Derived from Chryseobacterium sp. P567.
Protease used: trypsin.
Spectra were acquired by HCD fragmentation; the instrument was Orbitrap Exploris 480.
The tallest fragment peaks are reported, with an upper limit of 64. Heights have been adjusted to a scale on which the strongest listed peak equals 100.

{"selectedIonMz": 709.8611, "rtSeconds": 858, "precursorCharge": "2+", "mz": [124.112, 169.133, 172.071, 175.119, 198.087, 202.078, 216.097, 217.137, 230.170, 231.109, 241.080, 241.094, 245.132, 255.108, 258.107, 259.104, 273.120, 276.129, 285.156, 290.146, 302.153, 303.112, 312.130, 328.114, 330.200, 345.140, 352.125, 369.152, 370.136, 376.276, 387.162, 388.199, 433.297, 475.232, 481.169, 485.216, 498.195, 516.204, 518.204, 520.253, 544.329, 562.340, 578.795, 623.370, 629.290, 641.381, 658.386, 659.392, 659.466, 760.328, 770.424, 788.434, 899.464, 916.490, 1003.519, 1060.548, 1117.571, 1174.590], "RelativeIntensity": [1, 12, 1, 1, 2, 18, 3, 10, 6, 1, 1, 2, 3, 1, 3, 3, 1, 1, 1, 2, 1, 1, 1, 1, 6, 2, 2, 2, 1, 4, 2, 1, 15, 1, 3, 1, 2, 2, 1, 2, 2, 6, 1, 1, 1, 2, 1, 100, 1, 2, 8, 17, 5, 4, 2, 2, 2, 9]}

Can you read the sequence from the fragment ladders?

At charge 2+, a precursor m/z of 709.8611 gives a neutral mass of 1417.708 Da.

Beginning at water plus a proton (19.018), read the y ions from the C-terminus:
y1 376.276: +357.258 = K(+229.16)
y2 433.297: +57.021 = G
y3 562.340: +129.043 = E
y4 659.392: +97.052 = P
y5 788.434: +129.042 = E
y6 916.490: +128.056 = Q
y7 1003.519: +87.029 = S
y8 1060.548: +57.029 = G
y9 1117.571: +57.023 = G
y10 1174.590: +57.019 = G
Gap between the last y ion and the whole peptide (MH+): 244.12 = a gap, perhaps F + P, or L/I + M

b fragments, read from the N-terminus, starting with one proton (1.007):
b2 245.132: +244.125 = a gap, perhaps F + P, or L/I + M
b3 302.153: +57.021 = G
b? 760.328: +458.175 = a gap, left open

Sequence with mass gaps: <244.125>GGGSQEPEGK(+229.16).

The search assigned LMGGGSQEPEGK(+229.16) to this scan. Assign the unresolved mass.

LM accounts for the 244.125 gap (calc. 244.125).
The whole peptide comes to 1417.707 Da, against 1417.708 measured.

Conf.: confident, 99%
Annotation:
659.392 y(4)
788.434 y(5)
433.297 y(2)
217.137 a(2)
1174.590 y(10)
770.424 y(5)-H2O
562.340 y(3)
230.170 tag ion
899.464 y(6)-NH3
916.490 y(6)
376.276 y(1)
216.097 int SQ
259.104 int GGGS
245.132 b(2)
258.107 int QE
1003.519 y(7)
1060.548 y(8)
641.381 y(4)-H2O
1117.571 y(9)
345.140 int SQE
544.329 y(3)-H2O
198.087 int SQ-H2O
760.328 b(8)
303.112 int MGGG
255.108 int GSQ-H2O
302.153 b(3)
273.120 int GSQ
578.795 y(10)-H2O²⁺
172.071 int GGG
485.216 b(6)-H2O